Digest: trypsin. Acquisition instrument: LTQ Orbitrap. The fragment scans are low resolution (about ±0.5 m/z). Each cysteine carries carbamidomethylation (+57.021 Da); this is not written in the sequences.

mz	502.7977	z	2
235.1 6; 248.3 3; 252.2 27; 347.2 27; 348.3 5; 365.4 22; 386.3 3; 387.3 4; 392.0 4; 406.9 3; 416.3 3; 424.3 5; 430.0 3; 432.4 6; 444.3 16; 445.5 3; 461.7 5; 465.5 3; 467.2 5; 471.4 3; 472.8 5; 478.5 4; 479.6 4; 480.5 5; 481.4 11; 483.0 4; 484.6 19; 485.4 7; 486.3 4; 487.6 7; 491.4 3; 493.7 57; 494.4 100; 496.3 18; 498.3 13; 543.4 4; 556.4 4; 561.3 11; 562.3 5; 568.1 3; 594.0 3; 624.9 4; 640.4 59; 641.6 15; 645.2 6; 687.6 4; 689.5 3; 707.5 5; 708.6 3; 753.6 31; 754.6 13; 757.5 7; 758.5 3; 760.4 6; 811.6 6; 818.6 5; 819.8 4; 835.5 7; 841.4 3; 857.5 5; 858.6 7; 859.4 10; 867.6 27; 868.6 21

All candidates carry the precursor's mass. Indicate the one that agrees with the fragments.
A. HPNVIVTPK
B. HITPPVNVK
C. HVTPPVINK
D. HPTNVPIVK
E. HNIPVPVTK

HNIPVPVTK, candidate E. A count of matched b and y ions gives 6 for A, 6 for B, 4 for C, 4 for D and 13 for E.

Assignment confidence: 99%
Marked peaks:
- y2, 248.3
- y4, 444.3
- y6, 640.4
- y7, 753.6
- y8, 867.6
- b2, 252.2
- b3, 365.4
- b5, 561.3
- b7, 757.5
- b8, 858.6
- b2-NH3, 235.1
- b3-H2O or y3, 347.2
- precursor-H2O 2+, 493.7
- y4 isotope, 445.5
- b5 isotope, 562.3
- y6 isotope, 641.6
- y7 isotope, 754.6
- b7 isotope, 758.5